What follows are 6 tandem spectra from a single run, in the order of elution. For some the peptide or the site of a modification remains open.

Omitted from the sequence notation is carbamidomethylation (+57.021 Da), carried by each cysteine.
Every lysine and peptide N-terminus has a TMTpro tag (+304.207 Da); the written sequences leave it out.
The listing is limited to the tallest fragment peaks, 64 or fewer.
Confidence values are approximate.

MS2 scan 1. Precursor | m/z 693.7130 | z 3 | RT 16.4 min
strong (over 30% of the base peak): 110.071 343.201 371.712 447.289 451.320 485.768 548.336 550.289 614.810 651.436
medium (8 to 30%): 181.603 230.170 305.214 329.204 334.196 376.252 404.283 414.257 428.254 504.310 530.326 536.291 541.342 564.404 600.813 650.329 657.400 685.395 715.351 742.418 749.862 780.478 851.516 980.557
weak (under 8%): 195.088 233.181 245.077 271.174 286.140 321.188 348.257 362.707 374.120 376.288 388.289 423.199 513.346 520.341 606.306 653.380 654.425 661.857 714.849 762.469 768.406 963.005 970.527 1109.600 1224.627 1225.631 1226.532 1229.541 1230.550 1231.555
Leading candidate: AATHGLDEEAESLK 0.99
Termini: one end was not made by the enzyme
Assignments: 371.712 b5++, 485.768 b7++, 548.336 b3, 451.320 y1, 110.071 imm H, 651.436 y3, 550.289 b8++, 614.810 b9++, 343.201 b4++, 447.289 b2, 780.478 y4, 564.404 y2, 851.516 y5, 650.329 b10++, 530.326 b3-H2O, 685.395 b4, 376.252 b1, 428.254 b6++, 305.214 cleaved tag, 980.557 y6, 334.196 b4-H2O++, 657.400 a4, 715.351 b11++ isotope, 742.418 b5, 762.469 y4-H2O, 423.199 internal HGLD, 245.077 internal DE, 714.849 b11++, 520.341 a3, 1225.631 y8 isotope, 195.088 internal HG, 374.120 internal DEE, 1109.600 y7, 286.140 internal GLD, 1224.627 y8, 970.527 b7, 348.257 a1, 362.707 b5-H2O++

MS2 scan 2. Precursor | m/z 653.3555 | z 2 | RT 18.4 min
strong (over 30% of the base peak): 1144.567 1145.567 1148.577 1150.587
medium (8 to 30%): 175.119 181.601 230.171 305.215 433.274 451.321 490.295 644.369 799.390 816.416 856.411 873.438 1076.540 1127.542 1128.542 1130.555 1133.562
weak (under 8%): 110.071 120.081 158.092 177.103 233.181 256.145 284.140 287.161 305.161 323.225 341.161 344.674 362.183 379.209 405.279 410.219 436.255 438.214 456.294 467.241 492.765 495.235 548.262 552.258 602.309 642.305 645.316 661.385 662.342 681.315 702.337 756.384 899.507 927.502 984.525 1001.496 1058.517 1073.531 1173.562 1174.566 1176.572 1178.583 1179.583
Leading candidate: QGPGPWGFR 0.99
Termini: one end was not made by the enzyme
Assignments: 873.438 y8, 644.369 b4, 856.411 y8-NH3, 433.274 b1, 175.119 y1, 816.416 y7, 490.295 b2, 305.215 cleaved tag, 799.390 y7-NH3, 662.342 y5, 405.279 a1, 645.316 y5-NH3, 495.235 internal PGPWG, 379.209 y3, 984.525 b7, 899.507 a6, 120.081 imm F, 158.092 y1-NH3, 927.502 b6, 702.337 y6-NH3, 362.183 y3-NH3, 341.161 internal GPW, 305.161 y2-NH3, 642.305 internal PGPWGF, 548.262 y4-NH3, 438.214 internal PGPW

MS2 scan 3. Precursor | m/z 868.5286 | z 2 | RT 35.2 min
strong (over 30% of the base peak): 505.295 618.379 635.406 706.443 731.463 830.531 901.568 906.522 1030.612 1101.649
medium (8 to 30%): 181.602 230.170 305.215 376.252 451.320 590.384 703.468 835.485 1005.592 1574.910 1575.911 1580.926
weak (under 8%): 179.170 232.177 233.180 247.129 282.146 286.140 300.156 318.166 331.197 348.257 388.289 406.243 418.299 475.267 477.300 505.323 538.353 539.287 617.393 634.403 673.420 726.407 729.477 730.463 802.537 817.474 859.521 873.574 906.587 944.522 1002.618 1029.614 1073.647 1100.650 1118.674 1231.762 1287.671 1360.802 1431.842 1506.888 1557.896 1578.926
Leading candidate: AELLVAEAPSK 0.99
Assignments: 635.406 y3, 731.463 b4, 830.531 b5, 618.379 b3, 505.295 b2, 706.443 y4, 1030.612 b7, 906.522 y6, 901.568 b6, 1101.649 b8, 376.252 b1, 451.320 y1, 1005.592 y7, 835.485 y5, 305.215 cleaved tag, 590.384 a3, 703.468 a4, 477.300 a2, 348.257 a1, 1118.674 y8, 1360.802 y10, 538.353 y2, 1002.618 a7, 617.393 y3-H2O, 802.537 a5, 817.474 y5-H2O, 1231.762 y9, 859.521 prec-H2O++, 300.156 internal VAE, 1073.647 a8, 873.574 a6, 282.146 internal VAE-H2O

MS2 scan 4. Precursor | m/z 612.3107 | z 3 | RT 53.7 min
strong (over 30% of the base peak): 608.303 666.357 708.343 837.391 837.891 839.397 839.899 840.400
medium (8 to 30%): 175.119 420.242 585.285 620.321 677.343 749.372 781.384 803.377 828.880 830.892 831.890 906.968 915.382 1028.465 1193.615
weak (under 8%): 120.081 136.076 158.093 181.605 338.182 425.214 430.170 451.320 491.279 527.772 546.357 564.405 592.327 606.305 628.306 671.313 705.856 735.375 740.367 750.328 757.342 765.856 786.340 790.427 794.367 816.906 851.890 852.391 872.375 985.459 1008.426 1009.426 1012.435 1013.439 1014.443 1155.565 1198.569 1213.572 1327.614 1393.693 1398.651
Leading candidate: no reliable match

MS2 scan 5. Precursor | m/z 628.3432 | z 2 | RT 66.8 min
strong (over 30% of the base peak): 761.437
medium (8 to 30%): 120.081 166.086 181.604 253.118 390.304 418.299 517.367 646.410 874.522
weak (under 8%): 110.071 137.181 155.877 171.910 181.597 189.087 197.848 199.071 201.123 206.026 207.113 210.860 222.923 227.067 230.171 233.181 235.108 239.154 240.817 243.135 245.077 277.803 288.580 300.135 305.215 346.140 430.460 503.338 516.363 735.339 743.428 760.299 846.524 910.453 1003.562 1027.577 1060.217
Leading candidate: LVEDLESF 0.99
Termini: one end was not made by the enzyme
Assignments: 761.437 b4, 418.299 b1, 166.086 y1, 517.367 b2, 646.410 b3, 120.081 imm F, 253.118 y2, 874.522 b5, 390.304 a1, 305.215 cleaved tag, 1003.562 b6, 227.067 internal ED-H2O, 243.135 internal LE, 846.524 a5, 245.077 internal ED, 235.108 y2-H2O, 743.428 b4-H2O

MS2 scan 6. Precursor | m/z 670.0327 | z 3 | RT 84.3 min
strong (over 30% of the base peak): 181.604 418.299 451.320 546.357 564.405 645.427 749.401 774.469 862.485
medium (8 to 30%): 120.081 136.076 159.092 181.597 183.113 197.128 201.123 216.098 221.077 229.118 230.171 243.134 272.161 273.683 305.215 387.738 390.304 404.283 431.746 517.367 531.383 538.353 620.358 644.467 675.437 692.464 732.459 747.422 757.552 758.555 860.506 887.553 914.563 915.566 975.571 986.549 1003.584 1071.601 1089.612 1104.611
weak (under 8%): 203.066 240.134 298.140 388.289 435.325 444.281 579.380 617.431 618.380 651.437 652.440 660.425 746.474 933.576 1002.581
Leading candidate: LQVELDSVTGLLSQSD 0.99
Termini: one end was not made by the enzyme
Assignments: 774.469 b4, 546.357 b2, 418.299 b1, 645.427 b3, 305.215 cleaved tag, 1071.601 b7-H2O, 221.077 y2, 887.553 b5, 272.161 internal TGL, 1089.612 b7, 1003.584 b6 isotope, 390.304 a1, 203.066 y2-H2O, 1002.581 b6, 617.431 a3, 746.474 a4

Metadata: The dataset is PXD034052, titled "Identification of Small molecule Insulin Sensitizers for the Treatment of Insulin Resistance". This one is from Mus musculus. The study develops a luminescence-based high-throughput assay for GLUT4 translocation and identifies a small-molecule insulin sensitizer that acts through Unc119 proteins, independently of PPAR. Proteomics samples were TMTpro 16-plex labelled, pooled and fractionated, so each run holds a mix of conditions. The digest was prepared with trypsin. Data were collected with HCD fragmentation on Orbitrap Eclipse.